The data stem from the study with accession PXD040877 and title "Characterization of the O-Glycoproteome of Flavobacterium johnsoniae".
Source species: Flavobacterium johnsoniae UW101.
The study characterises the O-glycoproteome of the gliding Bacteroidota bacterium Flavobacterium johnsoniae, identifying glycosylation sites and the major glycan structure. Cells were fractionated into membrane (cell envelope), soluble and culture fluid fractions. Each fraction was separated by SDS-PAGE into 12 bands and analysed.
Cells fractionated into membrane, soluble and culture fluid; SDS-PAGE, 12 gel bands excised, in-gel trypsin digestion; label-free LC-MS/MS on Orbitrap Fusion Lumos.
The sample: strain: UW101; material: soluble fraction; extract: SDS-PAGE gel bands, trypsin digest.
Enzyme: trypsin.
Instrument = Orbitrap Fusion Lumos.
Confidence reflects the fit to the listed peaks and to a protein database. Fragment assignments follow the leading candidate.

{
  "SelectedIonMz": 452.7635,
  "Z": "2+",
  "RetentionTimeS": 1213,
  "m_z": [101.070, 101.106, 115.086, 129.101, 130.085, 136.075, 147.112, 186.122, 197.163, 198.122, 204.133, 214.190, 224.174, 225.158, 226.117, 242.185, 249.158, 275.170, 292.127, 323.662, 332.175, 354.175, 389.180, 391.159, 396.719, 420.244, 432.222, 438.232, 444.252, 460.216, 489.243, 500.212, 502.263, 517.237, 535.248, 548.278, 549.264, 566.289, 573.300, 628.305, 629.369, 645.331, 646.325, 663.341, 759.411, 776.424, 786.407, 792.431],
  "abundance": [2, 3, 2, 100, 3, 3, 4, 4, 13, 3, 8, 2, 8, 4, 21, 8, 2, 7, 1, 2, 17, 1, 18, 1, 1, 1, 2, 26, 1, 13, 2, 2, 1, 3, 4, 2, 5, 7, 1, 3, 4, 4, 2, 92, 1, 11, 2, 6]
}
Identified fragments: 101.070 immonium Q, 101.106 a1, 129.101 y1-H2O, 130.085 y1-NH3, 136.075 immonium Y, 147.112 y1, 186.122 y2-H2O, 198.122 int(PQ-CO), 204.133 y2, 214.190 a2, 224.174 b2-H2O, 225.158 b2-NH3, 226.117 int(PQ), 242.185 b2, 275.170 y3, 292.127 int(QY), 323.662 y6-NH3^2, 332.175 y6^2, 389.180 int(PQY), 438.232 y4, 444.252 precursor-NH3^2, 460.216 int(PQYA), 502.263 int(LPQY), 517.237 int(PQYAG), 549.264 y5-NH3, 566.289 y5, 663.341 y6, 776.424 y7
Call: KLPQYAGK
Conf.: 99%
Modified residues: none | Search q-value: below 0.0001 | Source protein: Hypothetical lipoprotein (Fjoh_3948, A5FCW7) | Residues: 93-100 | Taxon: Flavobacterium johnsoniae | Neutral mass: 903.512 Da | Order taken from the database: none